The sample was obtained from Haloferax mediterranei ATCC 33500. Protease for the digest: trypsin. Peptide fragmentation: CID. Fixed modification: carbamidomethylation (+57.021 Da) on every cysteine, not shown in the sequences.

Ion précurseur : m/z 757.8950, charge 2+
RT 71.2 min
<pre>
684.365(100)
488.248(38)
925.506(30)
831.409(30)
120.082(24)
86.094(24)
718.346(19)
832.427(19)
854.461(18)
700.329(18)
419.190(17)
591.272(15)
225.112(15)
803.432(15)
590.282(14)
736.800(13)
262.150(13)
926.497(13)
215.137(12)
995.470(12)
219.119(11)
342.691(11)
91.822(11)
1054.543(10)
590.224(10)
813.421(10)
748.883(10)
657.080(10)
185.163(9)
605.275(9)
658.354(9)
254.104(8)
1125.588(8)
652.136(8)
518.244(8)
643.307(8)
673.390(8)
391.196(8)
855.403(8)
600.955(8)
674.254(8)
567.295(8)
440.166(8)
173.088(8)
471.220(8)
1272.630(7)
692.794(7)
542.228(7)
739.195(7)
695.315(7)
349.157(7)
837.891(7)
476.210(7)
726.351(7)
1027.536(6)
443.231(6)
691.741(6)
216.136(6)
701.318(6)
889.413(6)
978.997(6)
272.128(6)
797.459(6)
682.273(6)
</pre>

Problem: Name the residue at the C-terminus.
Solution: Arginine (R).

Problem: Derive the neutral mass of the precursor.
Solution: The expression (m/z − 1.00728) × 2 evaluates to 1513.775 Da.

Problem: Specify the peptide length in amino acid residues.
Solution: It has 14 residues.

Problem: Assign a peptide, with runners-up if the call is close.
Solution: EIFAEAGIPVPESR
Conf.: very strong

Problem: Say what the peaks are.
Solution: immonium L/I at 86.094 | immonium F at 120.082 | a2 at 215.137 | y2 at 262.150 | y3 at 391.196 | int FAEA at 419.190 | b4-H2O at 443.231 | y4-NH3 at 471.220 | y4 at 488.248 | b5 at 590.282 | b6-H2O at 643.307 | y6 at 684.365 | b7-H2O at 700.329 | b7 at 718.346 | p-H2O²⁺ at 748.883 | y7 at 797.459 | a8 at 803.432 | b8-H2O at 813.421 | b8 at 831.409 | y8 at 854.461 | y9 at 925.506 | b10 at 1027.536 | y10 at 1054.543 | y11 at 1125.588

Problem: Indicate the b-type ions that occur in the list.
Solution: b5, b7, b8 and b10.

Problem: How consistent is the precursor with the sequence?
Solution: Theory gives m/z 757.8961; the error is then -1.5 ppm.

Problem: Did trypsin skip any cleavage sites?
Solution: There are none.

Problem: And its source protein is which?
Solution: Succinate--CoA ligase [ADP-forming] subunit beta (sucC, I3R7E5), residues 10 to 23.